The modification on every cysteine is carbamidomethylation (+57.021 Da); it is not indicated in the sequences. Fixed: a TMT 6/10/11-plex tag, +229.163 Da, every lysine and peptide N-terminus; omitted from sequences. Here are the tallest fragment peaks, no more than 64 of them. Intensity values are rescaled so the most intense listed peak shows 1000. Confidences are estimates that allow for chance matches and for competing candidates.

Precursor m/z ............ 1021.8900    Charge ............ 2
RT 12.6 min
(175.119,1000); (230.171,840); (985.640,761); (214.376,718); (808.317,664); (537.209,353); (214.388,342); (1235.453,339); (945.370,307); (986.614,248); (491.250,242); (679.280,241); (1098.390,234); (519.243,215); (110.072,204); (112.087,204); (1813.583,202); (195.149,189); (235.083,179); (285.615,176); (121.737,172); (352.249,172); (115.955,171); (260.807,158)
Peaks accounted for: 175.119 (y1+), 537.209 (y4+), 1098.390 (y9+), 1235.453 (y10+), 519.243 (b2+), 679.280 (b3+), 808.317 (b4+), 945.370 (b5+), 491.250 (a2+), 110.072 (H immonium), 112.087 (R-NH3 immonium), 230.171 (whole tag)
Peptide: CECEHNTCGESCDR - good, 90%
PTMs: only the fixed ones
Molecular formula: C72[13C]4H120N25[15N]O32S4
Theoretical neutral mass: 2041.7549 Da
Error: +5.1 ppm
Intensity explained: 58%
Bond coverage: 6 of 13
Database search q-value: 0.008
Taxon: Mus musculus
Measured neutral mass: 2041.765 Da

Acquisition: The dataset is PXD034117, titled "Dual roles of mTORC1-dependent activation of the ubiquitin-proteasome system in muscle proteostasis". The specimen is from Mus musculus. Experimental condition: material: skeletal muscle. Peptides were produced with trypsin as the protease. Spectra from Q Exactive HF.